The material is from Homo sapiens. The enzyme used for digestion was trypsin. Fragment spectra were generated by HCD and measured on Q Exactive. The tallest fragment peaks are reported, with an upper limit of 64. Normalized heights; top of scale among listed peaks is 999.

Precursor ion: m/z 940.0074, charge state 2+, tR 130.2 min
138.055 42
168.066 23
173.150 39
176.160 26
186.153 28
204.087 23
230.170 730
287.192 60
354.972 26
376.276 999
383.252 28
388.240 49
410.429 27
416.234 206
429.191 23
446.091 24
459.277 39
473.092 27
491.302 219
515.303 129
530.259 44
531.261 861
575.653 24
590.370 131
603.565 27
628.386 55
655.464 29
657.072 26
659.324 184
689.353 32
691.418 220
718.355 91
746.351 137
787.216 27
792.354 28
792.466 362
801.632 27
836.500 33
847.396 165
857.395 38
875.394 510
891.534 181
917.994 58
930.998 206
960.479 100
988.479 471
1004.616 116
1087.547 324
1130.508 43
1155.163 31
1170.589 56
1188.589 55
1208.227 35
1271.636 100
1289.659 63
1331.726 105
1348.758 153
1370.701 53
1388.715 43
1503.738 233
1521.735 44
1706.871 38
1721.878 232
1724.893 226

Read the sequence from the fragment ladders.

The neutral mass of the precursor (m/z 940.0074, 2+) is 1878.000 Da.

y series from the C-terminal end, starting value H2O + H+ (19.018):
y1 376.276: +357.258 = K(+229.16)
y2 491.302: +115.026 = D
y3 590.370: +99.068 = V
y4 691.418: +101.048 = T
y5 792.466: +101.048 = T
y6 891.534: +99.068 = V
y7 1004.616: +113.082 = L/I
y? 1348.758: +344.142 = a stretch that the mass alone does not identify
Mass difference, last y ion to MH+: 530.25 = a gap (could be D + W, after taking off the terminal +229.16, in either order)

The b series is read from the N-terminus and starts from a proton (1.007):
b1 287.192: +286.185 = G with the terminal +229.16
b2 416.234: +129.042 = E
b3 531.261: +115.027 = D
b4 659.324: +128.063 = Q
b5 746.351: +87.027 = S
b6 875.394: +129.043 = E
b7 988.479: +113.085 = L/I
b8 1087.547: +99.068 = V
b9 1188.589: +101.042 = T
b11 1388.715: +200.126 = a gap (could be L/I + S, or T + V, in either order)
b12 1503.738: +115.023 = D
How far from the last b ion to MH+ minus water? 357.26 = K(+229.16)

The matching sequence is [TMT6plex]-GEDQSELVTTVDK[TMT6plex], which has a calculated mass of 1877.999 Da. The mass differences alone cannot distinguish L from I.

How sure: firm
Matched peaks:
230.170 → cleaved tag
287.192 → b_1
376.276 → y_1
388.240 → a_2
416.234 → b_2
491.302 → y_2
531.261 → b_3
590.370 → y_3
659.324 → b_4
691.418 → y_4
718.355 → a_5
746.351 → b_5
792.466 → y_5
847.396 → a_6
875.394 → b_6
891.534 → y_6
930.998 → p-H2O++
960.479 → a_7
988.479 → b_7
1004.616 → y_7
1087.547 → b_8
1170.589 → b_9-H2O
1188.589 → b_9
1271.636 → b_10-H2O
1331.726 → y_10-NH3
1348.758 → y_10
1370.701 → b_11-H2O
1388.715 → b_11
1503.738 → b_12